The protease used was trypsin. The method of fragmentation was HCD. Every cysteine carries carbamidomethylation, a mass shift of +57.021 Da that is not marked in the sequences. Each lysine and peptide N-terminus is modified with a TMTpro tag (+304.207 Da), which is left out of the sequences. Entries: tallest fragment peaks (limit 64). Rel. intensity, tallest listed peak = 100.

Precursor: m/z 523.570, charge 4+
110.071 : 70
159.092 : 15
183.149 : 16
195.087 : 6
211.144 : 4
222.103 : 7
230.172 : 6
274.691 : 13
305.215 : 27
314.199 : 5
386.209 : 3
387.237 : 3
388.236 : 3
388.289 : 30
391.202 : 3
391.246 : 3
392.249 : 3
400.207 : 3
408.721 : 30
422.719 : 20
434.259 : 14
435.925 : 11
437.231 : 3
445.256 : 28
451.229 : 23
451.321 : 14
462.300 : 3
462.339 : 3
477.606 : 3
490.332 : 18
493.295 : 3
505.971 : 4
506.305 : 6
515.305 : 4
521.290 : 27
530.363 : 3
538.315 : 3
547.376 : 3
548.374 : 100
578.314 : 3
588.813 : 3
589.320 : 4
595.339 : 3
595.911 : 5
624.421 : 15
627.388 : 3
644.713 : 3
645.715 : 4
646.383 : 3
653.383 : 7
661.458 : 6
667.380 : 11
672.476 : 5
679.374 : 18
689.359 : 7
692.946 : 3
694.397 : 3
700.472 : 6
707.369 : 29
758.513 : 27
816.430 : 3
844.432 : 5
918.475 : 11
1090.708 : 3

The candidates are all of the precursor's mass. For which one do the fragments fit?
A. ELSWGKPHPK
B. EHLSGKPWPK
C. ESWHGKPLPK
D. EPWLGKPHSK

C
b and y ions with a match: 5 for A, 5 for B, 19 for C and 2 for D.

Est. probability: 99%
Peak identities:
548.37  y2
110.07  Imm-H
707.37  b3
445.26  b6(3+)
758.51  y4
305.22  intact tag
521.29  b2
451.23  b5(2+)
422.72  b4(2+)
679.37  a3
490.33  internal GK
183.15  internal PL-CO
624.42  y6(2+)
159.09  Imm-W
451.32  y1
434.26  b1
274.69  y2(2+)
667.38  b6(2+)
689.36  b3-H2O
661.46  y3
700.47  internal GKPL
195.09  internal HG
844.43  b4
595.91  y5(2+)
211.14  internal PL
515.31  b8(3+)
816.43  a4
462.30  y7(3+)
692.95  y7(2+)
627.39  internal HGK
462.34  internal GK-CO
530.36  y2-H2O
477.61  b7(3+)
493.30  a2